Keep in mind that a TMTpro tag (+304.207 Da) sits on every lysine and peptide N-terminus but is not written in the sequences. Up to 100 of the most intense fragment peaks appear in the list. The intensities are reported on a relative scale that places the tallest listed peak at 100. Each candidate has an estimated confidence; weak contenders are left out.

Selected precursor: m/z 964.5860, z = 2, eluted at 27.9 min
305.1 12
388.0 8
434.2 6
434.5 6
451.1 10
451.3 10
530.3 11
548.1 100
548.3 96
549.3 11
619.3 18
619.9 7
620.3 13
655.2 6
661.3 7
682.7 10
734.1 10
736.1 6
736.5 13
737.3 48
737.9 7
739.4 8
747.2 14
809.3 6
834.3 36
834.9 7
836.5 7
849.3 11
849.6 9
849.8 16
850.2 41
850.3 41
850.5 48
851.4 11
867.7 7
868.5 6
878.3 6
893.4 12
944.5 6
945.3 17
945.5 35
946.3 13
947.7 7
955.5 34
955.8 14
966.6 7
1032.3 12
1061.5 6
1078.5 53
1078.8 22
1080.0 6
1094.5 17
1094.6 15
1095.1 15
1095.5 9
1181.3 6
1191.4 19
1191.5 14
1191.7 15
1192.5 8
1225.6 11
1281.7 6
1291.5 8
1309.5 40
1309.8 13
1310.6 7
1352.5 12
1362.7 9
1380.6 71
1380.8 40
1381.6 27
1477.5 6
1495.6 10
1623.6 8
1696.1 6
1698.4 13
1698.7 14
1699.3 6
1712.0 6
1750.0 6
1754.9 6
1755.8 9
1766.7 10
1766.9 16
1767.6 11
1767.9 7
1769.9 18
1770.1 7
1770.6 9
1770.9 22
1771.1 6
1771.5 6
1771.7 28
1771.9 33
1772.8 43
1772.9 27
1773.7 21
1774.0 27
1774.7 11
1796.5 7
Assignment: KLN[+0.9840]ESQAPK
Probability: 85%
Alternative assignments: none found
Mods: deamidation on N3; Backbone bonds with an ion: 7 of 8; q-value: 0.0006; Protein: Immunoglobulin G-binding protein A (spa, P38507); Neutral mass: 1927.157 Da
Ion assignments: 434.2 is y1-NH3+, 451.3 is y1+, 530.3 is y2-H2O+, 548.1 is y2+, 619.3 is y3+, 737.3 is b1+, 739.4 is b8++, 747.2 is y4+, 834.3 is y5+, 850.5 is b2+, 851.4 is b2+ isotope, 945.3 is y6-H2O+, 955.5 is precursor-H2O++, 1078.5 is y7+, 1094.5 is b4+, 1181.3 is b5+, 1191.4 is y8+, 1281.7 is a6+, 1291.5 is b6-H2O+, 1309.5 is b6+, 1362.7 is b7-H2O+, 1380.6 is b7+, 1477.5 is b8+

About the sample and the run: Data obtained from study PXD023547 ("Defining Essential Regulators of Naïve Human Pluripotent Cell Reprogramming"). Organism(s): Homo sapiens. Experimental condition: material: pluripotent stem cell chromatin; extract: anti-PCGF3+5 chromatin immunoprecipitation (RIME). Digestion enzyme: trypsin. Peptides were fragmented with CID and the spectra were recorded on Orbitrap Fusion Lumos. The fragment scans are low resolution (about ±0.5 m/z).